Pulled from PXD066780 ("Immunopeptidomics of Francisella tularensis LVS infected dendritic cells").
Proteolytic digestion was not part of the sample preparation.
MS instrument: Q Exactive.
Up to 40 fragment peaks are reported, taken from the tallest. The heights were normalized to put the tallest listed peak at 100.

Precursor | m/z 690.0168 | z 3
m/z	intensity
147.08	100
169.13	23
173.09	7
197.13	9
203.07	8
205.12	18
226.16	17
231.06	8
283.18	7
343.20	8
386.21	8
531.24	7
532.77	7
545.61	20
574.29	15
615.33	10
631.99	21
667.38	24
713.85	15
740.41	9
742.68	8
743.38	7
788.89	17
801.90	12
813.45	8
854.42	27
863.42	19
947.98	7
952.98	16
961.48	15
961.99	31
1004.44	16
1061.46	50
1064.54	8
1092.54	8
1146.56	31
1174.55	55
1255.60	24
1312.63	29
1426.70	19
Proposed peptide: DDEKVRVSYYGPKTSPVQ
Conf.: 0.90
Close rivals: n/a
Modified residues: none; Theoretical neutral mass: 2067.0273 Da; Precursor mass error: +0.6 ppm; Share of listed intensity explained: 43%; Bonds covered: 7 of 17; From protein: Protein-arginine deiminase type-4 (Padi4, Q9Z183); Protein positions: 88-105; Organism: Mus musculus; Measured neutral mass: 2067.029 Da; Stretches of unproven order: E3-R6, V7-Y9, P12-S15, P16-V17
Fragment matches:
m/z 147.08: y(1)
m/z 203.07: a(2)
m/z 231.06: b(2)
m/z 283.18: int(GPK)
m/z 343.20: y(3)
m/z 743.38: b(6)
m/z 813.45: y(8)
m/z 854.42: b(15)-H2O++
m/z 863.42: b(15)++
m/z 952.98: b(17)-NH3++
m/z 961.48: b(17)++
m/z 961.99: b(17)++ iso1
m/z 1064.54: a(9)
m/z 1092.54: b(9)
m/z 1255.60: b(10)
m/z 1312.63: b(11)